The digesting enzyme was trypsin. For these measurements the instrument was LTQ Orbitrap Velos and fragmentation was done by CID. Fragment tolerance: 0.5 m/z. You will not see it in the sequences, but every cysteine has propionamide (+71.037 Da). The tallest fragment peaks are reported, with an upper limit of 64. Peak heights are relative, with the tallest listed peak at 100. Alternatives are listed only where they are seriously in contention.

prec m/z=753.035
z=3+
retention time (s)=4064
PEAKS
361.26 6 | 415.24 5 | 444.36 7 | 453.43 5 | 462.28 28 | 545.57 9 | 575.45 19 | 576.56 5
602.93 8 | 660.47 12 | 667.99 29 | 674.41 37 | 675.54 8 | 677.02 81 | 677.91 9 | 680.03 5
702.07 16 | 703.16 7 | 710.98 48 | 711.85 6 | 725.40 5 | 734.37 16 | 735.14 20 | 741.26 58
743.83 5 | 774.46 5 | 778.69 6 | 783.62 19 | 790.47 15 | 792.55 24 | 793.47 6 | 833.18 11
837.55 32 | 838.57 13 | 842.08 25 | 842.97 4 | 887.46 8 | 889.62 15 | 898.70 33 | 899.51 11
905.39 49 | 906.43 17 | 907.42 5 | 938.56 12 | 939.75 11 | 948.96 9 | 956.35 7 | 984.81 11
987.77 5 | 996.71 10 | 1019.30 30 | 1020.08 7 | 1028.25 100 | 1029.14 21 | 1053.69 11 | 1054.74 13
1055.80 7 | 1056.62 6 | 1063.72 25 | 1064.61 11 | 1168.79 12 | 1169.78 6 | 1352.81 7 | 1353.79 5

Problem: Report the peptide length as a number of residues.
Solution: A total of 21 residues.

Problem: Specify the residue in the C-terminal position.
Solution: K, that is, lysine.

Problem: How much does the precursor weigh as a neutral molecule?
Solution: 2256.083 Da, the result of (m/z minus 1.00728) times 3.

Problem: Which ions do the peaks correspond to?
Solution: [(361.26, "y3"), (575.45, "y5"), (674.41, "y6"), (837.55, "y7"), (938.56, "y8"), (1053.69, "y9"), (1168.79, "y10"), (1352.81, "y12"), (677.02, "y12^2"), (734.37, "y13^2"), (956.35, "y17^2"), (984.81, "y18^2"), (1028.25, "y19^2"), (1063.72, "y20^2"), (790.47, "b8"), (905.39, "b9"), (453.43, "b9^2"), (545.57, "b11^2"), (602.93, "b12^2"), (660.47, "b13^2"), (710.98, "b14^2"), (792.55, "b15^2"), (842.08, "b16^2"), (948.96, "b18^2"), (667.99, "y12-H2O^2"), (725.40, "y13-H2O^2"), (1054.74, "y20-H2O^2"), (887.46, "b9-H2O"), (702.07, "b14-H2O^2"), (833.18, "b16-H2O^2"), (996.71, "b19-H2O^2"), (462.28, "y4 or b5"), (889.62, "b17-H2O^2 or y16-H2O^2"), (898.70, "y16^2 or b17^2"), (576.56, "y5+i"), (675.54, "y6+i"), (838.57, "y7+i"), (906.43, "b9+i"), (1169.78, "y10+i"), (1353.79, "y12+i")]

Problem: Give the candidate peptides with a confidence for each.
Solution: MASGDKTVDPSDDTYVLTLTK - 99%

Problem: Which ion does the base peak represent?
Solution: The peak at m/z 1028.25 comes from y19^2, that is, the last 19 residues (SGDKTVDPSDDTYVLTLTK), charge 2+.

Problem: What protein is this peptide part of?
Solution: Hemagglutinin/adhesin cwpV (cwpV, Q188W0), residues 656 to 676.

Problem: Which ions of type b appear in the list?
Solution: b8, b9, b11, b12, b13, b14, b15, b16 and b18.

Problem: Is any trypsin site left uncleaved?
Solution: Missed cleavage count: 1; located after K6.